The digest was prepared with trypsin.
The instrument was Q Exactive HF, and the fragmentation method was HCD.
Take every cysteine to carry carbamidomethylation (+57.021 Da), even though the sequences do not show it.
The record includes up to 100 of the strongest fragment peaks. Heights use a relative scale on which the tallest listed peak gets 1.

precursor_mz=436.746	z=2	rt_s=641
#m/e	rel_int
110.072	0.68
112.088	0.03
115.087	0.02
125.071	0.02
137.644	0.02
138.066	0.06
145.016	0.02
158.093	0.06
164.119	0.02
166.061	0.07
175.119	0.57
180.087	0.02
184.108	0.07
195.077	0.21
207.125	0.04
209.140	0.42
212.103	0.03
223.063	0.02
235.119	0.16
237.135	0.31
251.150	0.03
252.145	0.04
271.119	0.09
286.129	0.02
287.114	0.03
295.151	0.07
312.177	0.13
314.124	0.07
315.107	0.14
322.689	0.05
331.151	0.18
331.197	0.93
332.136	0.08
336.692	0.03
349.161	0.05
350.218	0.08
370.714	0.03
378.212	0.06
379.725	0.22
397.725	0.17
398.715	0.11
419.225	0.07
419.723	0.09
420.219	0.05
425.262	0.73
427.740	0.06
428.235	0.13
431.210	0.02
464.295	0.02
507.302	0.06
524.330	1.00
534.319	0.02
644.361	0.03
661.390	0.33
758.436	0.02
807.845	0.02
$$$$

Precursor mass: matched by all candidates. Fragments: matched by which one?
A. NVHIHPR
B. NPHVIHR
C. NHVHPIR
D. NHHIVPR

Best fit: B
Series b and y, matched ions: 3 for A, 10 for B, 3 for C and 3 for D.

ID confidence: high, 99%
Interpreted peaks: y(1) at 175.119; y(2) at 312.177; y(3) at 425.262; y(4) at 524.330; y(5) at 661.390; y(5)^2 at 331.197; y(6) at 758.436; y(6)^2 at 379.725; b(2) at 212.103; b(3) at 349.161; y(1)-17 at 158.093; y(2)-17 at 295.151; y(4)-17 at 507.302; y(5)-17 at 644.361; b(2)-17 at 195.077; b(3)-18 at 331.151; b(3)-17 at 332.136; a(2) at 184.108; prec-18^2 at 427.740; prec-17^2 at 428.235; int PH-28 at 207.125; int HV-28 at 209.140; int PH at 235.119; int HV at 237.135; int IH at 251.150; int HVI at 350.218; immonium H at 110.072; immonium R-17 at 112.088